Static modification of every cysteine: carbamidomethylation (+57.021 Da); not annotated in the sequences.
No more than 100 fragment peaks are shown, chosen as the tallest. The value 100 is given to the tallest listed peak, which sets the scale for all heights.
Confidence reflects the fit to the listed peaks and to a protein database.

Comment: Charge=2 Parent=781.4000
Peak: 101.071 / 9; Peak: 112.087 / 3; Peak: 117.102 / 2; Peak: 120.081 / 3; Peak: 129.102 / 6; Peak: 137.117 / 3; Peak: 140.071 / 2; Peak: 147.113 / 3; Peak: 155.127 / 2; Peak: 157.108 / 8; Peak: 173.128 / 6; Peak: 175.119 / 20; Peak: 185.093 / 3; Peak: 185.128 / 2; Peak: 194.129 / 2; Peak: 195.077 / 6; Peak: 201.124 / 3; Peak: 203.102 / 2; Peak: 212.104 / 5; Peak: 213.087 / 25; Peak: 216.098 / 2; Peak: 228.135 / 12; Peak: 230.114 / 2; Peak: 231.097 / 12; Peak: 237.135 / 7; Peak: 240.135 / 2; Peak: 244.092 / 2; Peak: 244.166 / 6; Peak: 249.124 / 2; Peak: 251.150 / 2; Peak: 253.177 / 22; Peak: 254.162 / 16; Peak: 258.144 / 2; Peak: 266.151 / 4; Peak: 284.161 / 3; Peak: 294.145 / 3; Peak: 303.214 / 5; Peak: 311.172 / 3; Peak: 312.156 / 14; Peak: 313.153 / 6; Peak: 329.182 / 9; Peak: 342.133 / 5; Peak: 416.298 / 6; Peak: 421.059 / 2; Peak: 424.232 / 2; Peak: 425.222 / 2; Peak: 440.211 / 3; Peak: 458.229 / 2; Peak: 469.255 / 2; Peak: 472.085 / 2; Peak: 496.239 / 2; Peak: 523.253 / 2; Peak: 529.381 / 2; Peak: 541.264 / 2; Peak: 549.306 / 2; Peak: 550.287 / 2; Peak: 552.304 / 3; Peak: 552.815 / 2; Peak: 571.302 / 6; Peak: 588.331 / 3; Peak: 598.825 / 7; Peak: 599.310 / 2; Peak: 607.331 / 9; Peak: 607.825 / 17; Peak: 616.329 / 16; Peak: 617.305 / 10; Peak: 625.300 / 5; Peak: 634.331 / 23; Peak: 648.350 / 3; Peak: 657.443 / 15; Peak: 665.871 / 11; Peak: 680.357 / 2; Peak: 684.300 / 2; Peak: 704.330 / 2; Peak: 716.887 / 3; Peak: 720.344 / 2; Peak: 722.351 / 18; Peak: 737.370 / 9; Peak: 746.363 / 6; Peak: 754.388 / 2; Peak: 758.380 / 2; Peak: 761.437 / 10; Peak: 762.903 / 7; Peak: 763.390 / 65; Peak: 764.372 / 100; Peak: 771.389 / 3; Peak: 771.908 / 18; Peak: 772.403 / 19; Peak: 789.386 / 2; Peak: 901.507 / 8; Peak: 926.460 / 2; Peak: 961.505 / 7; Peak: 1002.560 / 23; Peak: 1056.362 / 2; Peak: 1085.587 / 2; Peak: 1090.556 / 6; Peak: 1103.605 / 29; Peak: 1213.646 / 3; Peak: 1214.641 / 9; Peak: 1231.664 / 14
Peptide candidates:
1) ETVQTTEDQILKR as its M+1 isotope [90%]
PTMs: none | Formula: C65H113N19O25 | Share of listed intensity explained: 40% | Cleavages seen: 10 of 12 | Protein: Vinculin (VCL, P18206) | Protein's organism: Homo sapiens | Measured neutral mass: 1560.785 Da (M+1 peak) | Order taken from the database: E1-T2, E7-D8
Identified fragments:
mz,ion
101.071,imm(Q)
112.087,imm(R-NH3)
157.108,y1-H2O
175.119,y1
203.102,a2
213.087,b2-H2O
231.097,b2
303.214,y2
311.172,TVQ-H2O internal
312.156,b3-H2O
329.182,TVQ internal
416.298,y3
440.211,b4-H2O
458.229,b4
529.381,y4
541.264,b5-H2O
552.304,y9²⁺
607.331,y10-H2O²⁺
607.825,y10-NH3²⁺
616.329,y10²⁺
657.443,y5
665.871,y11²⁺
771.908,precursor-H2O²⁺
772.403,precursor-NH3²⁺
901.507,y7
1002.560,y8
1085.587,y9-H2O
1103.605,y9
1213.646,y10-H2O
1214.641,y10-NH3
1231.664,y10

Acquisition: Organism of origin: Homo sapiens. Experimental condition: material: prostate tissue, formalin-fixed paraffin-embedded; method: Super-SILAC spike-in standard, SAX fractionation, Q Exactive; extract: whole cell protein extract, FASP digest. Protein cleavage by trypsin. Frag. method: HCD.